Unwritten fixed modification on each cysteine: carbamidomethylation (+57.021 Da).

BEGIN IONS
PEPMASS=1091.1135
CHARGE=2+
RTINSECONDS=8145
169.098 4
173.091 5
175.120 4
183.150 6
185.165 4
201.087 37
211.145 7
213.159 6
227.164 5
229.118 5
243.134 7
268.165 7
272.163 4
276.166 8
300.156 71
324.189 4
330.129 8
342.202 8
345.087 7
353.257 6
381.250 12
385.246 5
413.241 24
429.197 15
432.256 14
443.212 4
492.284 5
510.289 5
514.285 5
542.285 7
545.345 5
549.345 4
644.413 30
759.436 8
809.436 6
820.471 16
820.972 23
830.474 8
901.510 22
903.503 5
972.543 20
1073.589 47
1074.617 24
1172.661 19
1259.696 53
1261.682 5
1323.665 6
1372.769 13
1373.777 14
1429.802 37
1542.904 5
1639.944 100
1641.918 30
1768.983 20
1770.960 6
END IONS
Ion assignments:
175.12 → y1 +R
276.17 → y2 +T
432.26 → y4 +GV
545.35 → y5 +L
644.41 → y6 +V
759.44 → y7 +D
830.47 → y8 +A
901.51 → y9 +A
972.54 → y10 +A
1073.59 → y11 +T
1172.66 → y12 +V
1259.70 → y13 +S
1372.77 → y14 +L
1429.80 → y15 +G
1542.90 → y16 +L
1639.94 → y17 +P
820.47 → y17++
1768.98 → y18 +E
201.09 → b2 +AE
300.16 → b3 +V
413.24 → b4 +I
542.29 → b5 +E
809.44 → b8 +PLG
173.09 → a2
272.16 → a3
385.25 → a4
514.29 → a5
183.15 → int(PL-CO)
185.17 → int(VI-CO)
211.15 → int(PL)
213.16 → int(VI)
229.12 → int(EV)
243.13 → int(IE)
268.17 → int(PLG)
324.19 → int(EVI-H2O)
342.20 → int(EVI)
381.25 → int(PLGL)
820.97 → y17++ isotope
1373.78 → y14 isotope
Matches:
  AEVIEPLGLSVTAAADVLGVTR - almost certain
Modified residues: none
Calculated monoisotopic mass: 2180.2052 Da
Intensity explained: 84%
Bonds covered: 19 of 21
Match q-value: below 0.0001
Precursor neutral mass: 2180.212 Da
Residues whose order the peaks leave open: A1-E2, G19-V20

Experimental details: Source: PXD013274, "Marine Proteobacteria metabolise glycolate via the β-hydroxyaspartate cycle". The analysed material came from Paracoccus denitrificans PD1222. Mid-exponential cells in minimal medium with succinate or glycolate; SDS lysis with heat and sonication, TCEP reduction, iodoacetamide alkylation, SP3 cleanup, trypsin digestion, C18 desalting; LC-MS/MS on Q Exactive. Sample details: strain: PD1222; material: cells; time: mid-exponential phase; extract: SDS lysate, tryptic peptides (SP3). Cleavage enzyme: trypsin. Note that the instrument was Q Exactive.